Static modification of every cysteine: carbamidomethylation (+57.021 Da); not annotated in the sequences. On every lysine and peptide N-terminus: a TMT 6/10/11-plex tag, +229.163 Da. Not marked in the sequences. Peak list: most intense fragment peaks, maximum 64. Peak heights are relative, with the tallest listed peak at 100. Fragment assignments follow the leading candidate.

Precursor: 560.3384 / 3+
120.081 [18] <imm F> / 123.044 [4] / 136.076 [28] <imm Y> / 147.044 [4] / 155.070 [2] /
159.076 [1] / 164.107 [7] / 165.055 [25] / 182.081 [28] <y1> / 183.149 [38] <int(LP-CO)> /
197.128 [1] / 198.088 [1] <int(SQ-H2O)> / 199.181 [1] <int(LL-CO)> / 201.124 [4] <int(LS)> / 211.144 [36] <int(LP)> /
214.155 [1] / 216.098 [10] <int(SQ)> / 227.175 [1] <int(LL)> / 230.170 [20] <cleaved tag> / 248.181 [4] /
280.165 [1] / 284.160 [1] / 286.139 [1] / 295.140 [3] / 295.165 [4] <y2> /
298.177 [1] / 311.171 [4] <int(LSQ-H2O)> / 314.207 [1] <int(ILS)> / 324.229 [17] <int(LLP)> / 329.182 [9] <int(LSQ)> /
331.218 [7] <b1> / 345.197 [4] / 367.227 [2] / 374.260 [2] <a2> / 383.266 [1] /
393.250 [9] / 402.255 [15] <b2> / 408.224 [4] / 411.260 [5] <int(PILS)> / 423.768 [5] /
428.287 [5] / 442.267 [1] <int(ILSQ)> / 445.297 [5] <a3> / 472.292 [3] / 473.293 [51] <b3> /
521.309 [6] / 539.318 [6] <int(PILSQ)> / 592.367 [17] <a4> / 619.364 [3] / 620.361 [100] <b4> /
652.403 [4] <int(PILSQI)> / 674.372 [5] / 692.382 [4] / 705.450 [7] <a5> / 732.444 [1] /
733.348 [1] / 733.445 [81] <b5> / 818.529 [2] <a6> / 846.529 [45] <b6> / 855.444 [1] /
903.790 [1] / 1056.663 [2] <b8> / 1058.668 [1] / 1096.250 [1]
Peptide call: TAAFLLPILSQIY
Confidence: 99%
Modifications: only the fixed ones
Precursor mass error: +1.5 ppm
Matched intensity: 83%
Precursor neutral mass: 1677.993 Da
Residues whose order the peaks leave open: P7-I8, L9-Q11

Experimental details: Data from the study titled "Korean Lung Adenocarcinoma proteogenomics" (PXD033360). The sample is from Homo sapiens. Recorded for this sample: material: lung tissue; clinical group: never-smoker lung adenocarcinoma without EGFR or ALK alteration; extract: tryptic peptides, high-pH reversed-phase fraction, global proteome; fraction: 10. Peptides were generated by digestion with trypsin. How were the spectra acquired? On Q Exactive, using HCD.